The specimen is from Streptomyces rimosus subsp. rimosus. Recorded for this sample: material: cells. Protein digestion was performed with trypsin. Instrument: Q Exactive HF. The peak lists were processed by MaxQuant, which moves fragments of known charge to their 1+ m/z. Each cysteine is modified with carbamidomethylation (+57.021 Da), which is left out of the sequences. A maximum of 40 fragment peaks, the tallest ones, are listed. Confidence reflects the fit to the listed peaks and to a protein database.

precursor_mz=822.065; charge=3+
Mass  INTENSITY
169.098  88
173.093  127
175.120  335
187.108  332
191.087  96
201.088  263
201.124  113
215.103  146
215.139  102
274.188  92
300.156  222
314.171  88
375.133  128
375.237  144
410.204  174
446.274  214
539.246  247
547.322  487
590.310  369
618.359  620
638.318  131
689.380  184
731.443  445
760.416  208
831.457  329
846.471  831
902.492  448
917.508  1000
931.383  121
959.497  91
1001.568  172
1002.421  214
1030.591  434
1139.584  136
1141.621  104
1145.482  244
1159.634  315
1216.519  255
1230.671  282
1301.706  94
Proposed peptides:
1. DVCGTTDLAETAAELADLATATVR (confidence 0.99)
Formula: C101H170N28O41S | Calculated mass: 2463.1799 Da | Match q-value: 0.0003 | Protein: Bifunctional glutamine synthetase adenylyltransferase/adenylyl-removing enzyme (glnE, A0ABY3Z863) | Residues: 171-194 | Protein's organism: Streptomyces rimosus | Neutral mass: 2463.173 Da | Stretches of unproven order: D1-V2, G4-T11
Peaks accounted for: 173.093 is internal TA, 175.120 is y1, 187.108 is a2, 201.088 is internal AE, 201.124 is internal TV, 215.103 is b2, 274.188 is y2, 300.156 is internal DLA, 314.171 is internal LAE, 375.133 is b3, 375.237 is y3, 446.274 is y4, 547.322 is y5, 618.359 is y6, 731.443 is y7, 846.471 is y8, 917.508 is y9, 1030.591 is y10, 1141.621 is y11-18, 1145.482 is b11-18, 1159.634 is y11, 1216.519 is b12-18, 1230.671 is y12, 1301.706 is y13